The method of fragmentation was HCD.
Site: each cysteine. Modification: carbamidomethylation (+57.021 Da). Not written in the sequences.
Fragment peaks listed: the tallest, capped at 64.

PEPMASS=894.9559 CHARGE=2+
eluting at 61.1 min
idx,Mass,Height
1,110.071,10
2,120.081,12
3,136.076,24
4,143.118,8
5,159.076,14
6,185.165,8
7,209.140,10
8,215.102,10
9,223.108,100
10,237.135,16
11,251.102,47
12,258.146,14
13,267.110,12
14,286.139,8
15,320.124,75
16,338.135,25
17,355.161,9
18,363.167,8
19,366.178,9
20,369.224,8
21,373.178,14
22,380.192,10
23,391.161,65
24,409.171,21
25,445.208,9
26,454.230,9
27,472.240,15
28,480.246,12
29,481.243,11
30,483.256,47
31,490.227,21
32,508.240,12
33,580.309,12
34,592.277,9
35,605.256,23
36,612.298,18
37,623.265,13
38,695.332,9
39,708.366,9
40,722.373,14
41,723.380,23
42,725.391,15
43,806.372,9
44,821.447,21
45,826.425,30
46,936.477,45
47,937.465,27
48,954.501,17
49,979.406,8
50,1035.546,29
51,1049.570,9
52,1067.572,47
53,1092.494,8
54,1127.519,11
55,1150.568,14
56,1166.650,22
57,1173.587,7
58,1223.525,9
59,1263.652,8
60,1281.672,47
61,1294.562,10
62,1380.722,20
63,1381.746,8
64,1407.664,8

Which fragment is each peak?
110.071 -> imm(H), 136.076 -> imm(Y), 159.076 -> SA internal, 209.140 -> HV-CO internal, 215.102 -> VD internal, 223.108 -> a2, 237.135 -> HV internal, 251.102 -> b2, 258.146 -> SAV internal, 267.110 -> EH internal, 286.139 -> AVD internal, 320.124 -> b3-H2O, 338.135 -> b3, 366.178 -> EHV internal, 380.192 -> LEH internal, 391.161 -> b4-H2O, 409.171 -> b4, 472.240 -> QTLE internal, 480.246 -> a5, 481.243 -> TLEH internal, 483.256 -> y4, 490.227 -> b5-H2O, 508.240 -> b5, 605.256 -> b6-H2O, 612.298 -> y5, 623.265 -> b6, 725.391 -> y6, 826.425 -> y7, 936.477 -> y8-H2O, 937.465 -> y8-NH3, 954.501 -> y8, 1049.570 -> y9-H2O, 1067.572 -> y9, 1166.650 -> y10, 1263.652 -> y11-H2O, 1281.672 -> y11, 1380.722 -> y12

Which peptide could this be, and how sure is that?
{"SYSAVDVLQTLEHVDL": "high"}

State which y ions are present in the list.
y4, y5, y6, y7, y8, y9, y10, y11 and y12.

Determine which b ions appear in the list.
b2, b3, b4, b5 and b6.